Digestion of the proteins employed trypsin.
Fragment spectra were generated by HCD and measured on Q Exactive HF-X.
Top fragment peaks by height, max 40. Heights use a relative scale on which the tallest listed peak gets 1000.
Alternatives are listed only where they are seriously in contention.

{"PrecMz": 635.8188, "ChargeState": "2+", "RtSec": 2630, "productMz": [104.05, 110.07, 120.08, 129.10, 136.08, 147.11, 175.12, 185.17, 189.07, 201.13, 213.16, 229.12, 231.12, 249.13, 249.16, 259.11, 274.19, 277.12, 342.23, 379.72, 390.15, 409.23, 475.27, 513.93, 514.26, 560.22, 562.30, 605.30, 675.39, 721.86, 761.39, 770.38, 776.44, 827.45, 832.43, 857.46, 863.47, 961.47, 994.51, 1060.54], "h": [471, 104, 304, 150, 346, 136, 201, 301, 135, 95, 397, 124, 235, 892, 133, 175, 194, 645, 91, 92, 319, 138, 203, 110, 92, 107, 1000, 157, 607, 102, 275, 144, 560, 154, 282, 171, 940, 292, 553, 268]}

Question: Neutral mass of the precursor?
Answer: That works out to 1269.623 Da: (m/z − 1.00728) × 2.

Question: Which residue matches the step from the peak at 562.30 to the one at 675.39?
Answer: The spacing comes out at 113.09. That corresponds to leucine or isoleucine (L/I), residue mass 113.08.

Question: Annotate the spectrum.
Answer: {"imm. M": 104.05, "imm. F": 120.08, "y1": 175.12, "IS internal": 201.13, "a2": 249.13, "b2-H2O": 259.11, "y2": 274.19, "b2": 277.12, "y7-H2O(2+)": 379.72, "b3-H2O": 390.15, "y4": 475.27, "y5": 562.30, "y6": 675.39, "y7": 776.44, "y8": 863.47, "y9": 994.51}

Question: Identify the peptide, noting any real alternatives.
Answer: EFMSTISSNVR (very strong, 99%)